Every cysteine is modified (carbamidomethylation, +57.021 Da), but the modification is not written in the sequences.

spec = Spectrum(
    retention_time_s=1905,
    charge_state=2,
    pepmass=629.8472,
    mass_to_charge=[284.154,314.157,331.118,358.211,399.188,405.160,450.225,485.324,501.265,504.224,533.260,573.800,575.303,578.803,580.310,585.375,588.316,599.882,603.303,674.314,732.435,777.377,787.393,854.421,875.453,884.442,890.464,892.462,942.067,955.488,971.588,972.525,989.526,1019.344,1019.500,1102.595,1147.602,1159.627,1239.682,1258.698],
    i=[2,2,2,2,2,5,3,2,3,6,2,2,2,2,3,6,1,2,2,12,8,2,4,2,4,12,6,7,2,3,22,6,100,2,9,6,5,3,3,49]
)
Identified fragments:
358.211,y3
585.375,y5
732.435,y6
892.462,y7
989.526,y8
1102.595,y9
1159.627,y10
580.310,y10++
875.453,y7-NH3
1258.698,parent
405.160,int. PCF
504.224,int. PCFV
Peptide call: VGLPCFVKPNK, probability 0.90
Molecular formula: C58H95N15O14S | Theoretical neutral mass: 1257.6904 Da | Cleavages seen: 7 of 10 | From protein: D-alanine--D-alanine ligase (ddl, A5FGN3) | Residues: 151-161 | Neutral mass: 1257.680 Da | Order taken from the database: V7-K8, P9-K11
Probable second peptide in the scan: LKELEDMIAAK/2 at m/z 630.85, with y7 777.377, y8 890.464, y9 1019.500, y10 1147.602

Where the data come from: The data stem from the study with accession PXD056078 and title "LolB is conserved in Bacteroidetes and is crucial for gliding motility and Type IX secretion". The sample under study is from Flavobacterium johnsoniae. Protease for the digest: trypsin. Mass spectrometer: timsTOF Pro.